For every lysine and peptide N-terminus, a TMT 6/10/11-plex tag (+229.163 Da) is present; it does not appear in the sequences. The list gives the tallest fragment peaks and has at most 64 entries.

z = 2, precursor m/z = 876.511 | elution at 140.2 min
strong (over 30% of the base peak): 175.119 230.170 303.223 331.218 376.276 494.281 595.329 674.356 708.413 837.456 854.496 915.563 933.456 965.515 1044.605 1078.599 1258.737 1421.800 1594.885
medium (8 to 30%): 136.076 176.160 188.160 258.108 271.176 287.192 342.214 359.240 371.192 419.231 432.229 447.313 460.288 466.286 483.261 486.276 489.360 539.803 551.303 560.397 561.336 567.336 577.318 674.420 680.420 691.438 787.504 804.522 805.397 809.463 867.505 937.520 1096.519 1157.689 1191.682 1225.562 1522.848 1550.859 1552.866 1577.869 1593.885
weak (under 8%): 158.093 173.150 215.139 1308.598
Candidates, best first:
#1 TYTLEQLLTTALR, 0.99
Modifications: only the fixed ones; Calculated monoisotopic mass: 1751.0032 Da; Matched intensity: 66%; Order not shown by the fragments: A11-L12
Peak labels: y1+ = 175.119, y3+ = 359.240, y4+ = 460.288, y5+ = 561.336, y6+ = 674.420, y7+ = 787.504, y8+ = 915.563, y9+ = 1044.605, y10+ = 1157.689, y11+ = 1258.737, y12+ = 1421.800, b1+ = 331.218, b2+ = 494.281, b3+ = 595.329, b4+ = 708.413, b5+ = 837.456, b6+ = 965.515, b7+ = 1078.599, b8+ = 1191.682, y1-NH3+ = 158.093, y2-NH3+ = 271.176, y3-NH3+ = 342.214, b3-H2O+ = 577.318, a1+ = 303.223, a2+ = 466.286, a3+ = 567.336, a4+ = 680.420, a5+ = 809.463, a6+ = 937.520, precursor-H2O++ = 867.505, int(TL) = 215.139, int(EQ) = 258.108, int(LEQ) = 371.192, Y immonium = 136.076, tag ion = 230.170

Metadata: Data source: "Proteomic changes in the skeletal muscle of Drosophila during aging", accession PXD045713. Derived from Drosophila melanogaster. Enzymatic digestion was performed using trypsin. MS2 spectra: HCD, acquired on Orbitrap Fusion.